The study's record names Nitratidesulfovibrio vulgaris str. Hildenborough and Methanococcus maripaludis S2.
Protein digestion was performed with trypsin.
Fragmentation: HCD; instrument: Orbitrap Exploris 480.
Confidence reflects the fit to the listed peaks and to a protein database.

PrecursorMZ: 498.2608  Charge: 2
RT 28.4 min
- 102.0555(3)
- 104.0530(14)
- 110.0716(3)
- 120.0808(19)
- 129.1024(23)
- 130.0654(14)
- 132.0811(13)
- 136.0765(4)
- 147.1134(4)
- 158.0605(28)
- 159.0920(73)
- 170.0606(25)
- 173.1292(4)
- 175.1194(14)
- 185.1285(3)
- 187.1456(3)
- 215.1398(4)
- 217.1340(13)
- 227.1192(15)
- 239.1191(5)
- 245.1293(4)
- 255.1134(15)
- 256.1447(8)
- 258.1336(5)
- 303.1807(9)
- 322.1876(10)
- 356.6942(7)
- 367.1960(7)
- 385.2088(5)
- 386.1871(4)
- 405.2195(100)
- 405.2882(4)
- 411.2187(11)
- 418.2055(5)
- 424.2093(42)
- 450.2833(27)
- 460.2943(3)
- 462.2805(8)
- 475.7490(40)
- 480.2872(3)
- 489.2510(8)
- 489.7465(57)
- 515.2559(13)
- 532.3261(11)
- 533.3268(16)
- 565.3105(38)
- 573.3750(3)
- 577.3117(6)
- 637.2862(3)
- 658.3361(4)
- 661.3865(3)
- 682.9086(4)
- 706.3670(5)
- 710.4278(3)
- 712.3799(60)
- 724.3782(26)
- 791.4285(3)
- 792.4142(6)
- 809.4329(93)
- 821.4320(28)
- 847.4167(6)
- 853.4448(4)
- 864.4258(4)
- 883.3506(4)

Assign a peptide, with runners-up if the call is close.
#1 WPFDKFR (0.99)

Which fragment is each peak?
imm F at 120.0808 | imm W at 159.0920 | y1 at 175.1194 | int PF-CO at 217.1340 | int PF at 245.1293 | a2 at 256.1447 | y2 at 322.1876 | y5++ at 356.6942 | y6++ at 405.2195 | y3 at 450.2833 | precursor-H2O++ at 489.2510 | precursor-NH3++ at 489.7465 | y4 at 565.3105 | y5 at 712.3799 | y6-H2O at 791.4285 | y6 at 809.4329

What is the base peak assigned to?
m/z 405.2195 represents y6++, namely the last 6 residues (PFDKFR), charge 2+.